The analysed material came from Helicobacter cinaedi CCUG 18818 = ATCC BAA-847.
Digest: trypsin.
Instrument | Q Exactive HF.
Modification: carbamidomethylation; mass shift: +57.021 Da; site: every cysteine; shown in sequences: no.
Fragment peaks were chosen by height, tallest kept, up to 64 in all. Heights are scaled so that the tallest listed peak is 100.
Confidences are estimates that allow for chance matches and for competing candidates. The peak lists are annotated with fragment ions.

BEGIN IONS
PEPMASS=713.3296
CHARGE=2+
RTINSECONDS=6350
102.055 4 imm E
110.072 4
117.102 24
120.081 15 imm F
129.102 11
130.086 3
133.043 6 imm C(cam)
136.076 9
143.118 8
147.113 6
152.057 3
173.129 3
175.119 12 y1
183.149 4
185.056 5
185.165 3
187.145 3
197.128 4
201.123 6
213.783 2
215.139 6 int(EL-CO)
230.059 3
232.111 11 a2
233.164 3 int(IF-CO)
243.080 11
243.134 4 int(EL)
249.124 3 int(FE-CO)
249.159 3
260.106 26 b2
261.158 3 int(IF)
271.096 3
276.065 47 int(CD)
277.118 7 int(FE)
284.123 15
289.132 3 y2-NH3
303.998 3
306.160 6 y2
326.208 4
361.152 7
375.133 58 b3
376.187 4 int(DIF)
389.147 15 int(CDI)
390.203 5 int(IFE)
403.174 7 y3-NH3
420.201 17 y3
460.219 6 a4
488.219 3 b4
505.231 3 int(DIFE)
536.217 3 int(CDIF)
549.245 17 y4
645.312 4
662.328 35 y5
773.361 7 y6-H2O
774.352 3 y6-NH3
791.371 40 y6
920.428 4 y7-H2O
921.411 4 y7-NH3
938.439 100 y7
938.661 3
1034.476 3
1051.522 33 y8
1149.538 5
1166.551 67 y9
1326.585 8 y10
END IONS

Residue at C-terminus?
It is arginine (R).

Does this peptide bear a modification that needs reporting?
No.

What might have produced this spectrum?
VCDIFELENMR
Estimated confidence: 99%

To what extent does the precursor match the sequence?
The error is +1.3 ppm, given a calculated m/z of 713.3287.